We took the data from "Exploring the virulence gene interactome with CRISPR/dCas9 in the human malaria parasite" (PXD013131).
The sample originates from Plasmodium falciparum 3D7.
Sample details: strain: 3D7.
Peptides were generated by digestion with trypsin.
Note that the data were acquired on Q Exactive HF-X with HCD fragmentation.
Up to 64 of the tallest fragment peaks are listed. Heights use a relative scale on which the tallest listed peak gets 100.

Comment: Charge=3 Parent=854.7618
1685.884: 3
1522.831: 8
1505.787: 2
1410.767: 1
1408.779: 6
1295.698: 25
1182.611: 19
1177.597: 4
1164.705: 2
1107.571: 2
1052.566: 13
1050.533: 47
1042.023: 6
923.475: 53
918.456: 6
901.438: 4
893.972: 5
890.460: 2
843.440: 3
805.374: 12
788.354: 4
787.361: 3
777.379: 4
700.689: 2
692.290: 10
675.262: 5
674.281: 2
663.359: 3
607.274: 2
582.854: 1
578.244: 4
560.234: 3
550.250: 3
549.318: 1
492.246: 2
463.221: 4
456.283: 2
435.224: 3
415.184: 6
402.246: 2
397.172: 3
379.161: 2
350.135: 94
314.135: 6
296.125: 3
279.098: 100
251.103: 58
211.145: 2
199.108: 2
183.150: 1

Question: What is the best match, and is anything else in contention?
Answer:
1. DYAIPTDTYNILMKPYNFLNR (secure)

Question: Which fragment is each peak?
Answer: 402.246 is y3 +LNR, 549.318 is y4 +F, 663.359 is y5 +N, 923.475 is y7 +PY, 1182.611 is y9 +MK, 1295.698 is y10 +L, 1408.779 is y11 +I, 1522.831 is y12 +N, 1685.884 is y13 +Y, 843.440 is y13^2, 893.972 is y14^2 +T, 1050.533 is y17^2 +PTD, 279.098 is b2 +DY, 350.135 is b3 +A, 463.221 is b4 +I, 1505.787 is y12-NH3, 1042.023 is y17-NH3^2, 251.103 is a2, 435.224 is a4, 183.150 is int IP-CO, 199.108 is int PT, 211.145 is int IP, 296.125 is int PTD-H2O, 314.135 is int PTD, 379.161 is int TYN, 415.184 is int PTDT, 492.246 is int TYNI, 578.244 is int PTDTY, 692.290 is int PTDTYN